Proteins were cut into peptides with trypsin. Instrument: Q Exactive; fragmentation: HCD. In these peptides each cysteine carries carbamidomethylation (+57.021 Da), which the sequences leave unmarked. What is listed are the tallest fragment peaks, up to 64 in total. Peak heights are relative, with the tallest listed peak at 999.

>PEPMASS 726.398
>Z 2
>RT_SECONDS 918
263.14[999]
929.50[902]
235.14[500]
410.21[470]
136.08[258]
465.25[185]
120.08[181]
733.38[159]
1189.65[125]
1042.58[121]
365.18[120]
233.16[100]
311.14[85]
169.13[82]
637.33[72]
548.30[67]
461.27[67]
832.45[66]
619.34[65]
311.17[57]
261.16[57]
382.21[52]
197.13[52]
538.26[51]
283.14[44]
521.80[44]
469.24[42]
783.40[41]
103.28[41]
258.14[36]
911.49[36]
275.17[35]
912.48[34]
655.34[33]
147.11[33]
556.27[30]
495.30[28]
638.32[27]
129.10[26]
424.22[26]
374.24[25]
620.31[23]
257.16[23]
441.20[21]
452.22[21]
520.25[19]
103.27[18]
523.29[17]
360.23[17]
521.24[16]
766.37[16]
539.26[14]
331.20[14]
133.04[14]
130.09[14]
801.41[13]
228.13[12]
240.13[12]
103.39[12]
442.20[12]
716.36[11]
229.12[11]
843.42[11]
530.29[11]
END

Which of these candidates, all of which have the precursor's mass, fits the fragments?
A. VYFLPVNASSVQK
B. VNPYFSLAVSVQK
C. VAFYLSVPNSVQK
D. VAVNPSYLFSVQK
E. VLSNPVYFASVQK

A

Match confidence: very strong
Fragment ions: 147.11 = y1; 275.17 = y2; 374.24 = y3; 461.27 = y4; 548.30 = y5; 619.34 = y6; 733.38 = y7; 832.45 = y8; 929.50 = y9; 465.25 = y9++; 1042.58 = y10; 521.80 = y10++; 1189.65 = y11; 263.14 = b2; 410.21 = b3; 523.29 = b4; 129.10 = y1-H2O; 130.09 = y1-NH3; 257.16 = y2-H2O; 258.14 = y2-NH3; 530.29 = y5-H2O; 716.36 = y7-NH3; 911.49 = y9-H2O; 912.48 = y9-NH3; 235.14 = a2; 382.21 = a3; 495.30 = a4; 169.13 = internal PV-CO; 197.13 = internal PV; 228.13 = internal VQ; 233.16 = internal FL-CO; 261.16 = internal FL; 283.14 = internal YF-CO; 311.14 = internal YF; 311.17 = internal PVN; 424.22 = internal YFL; 469.24 = internal PVNAS; 556.27 = internal PVNASS; 120.08 = Imm-F; 136.08 = Imm-Y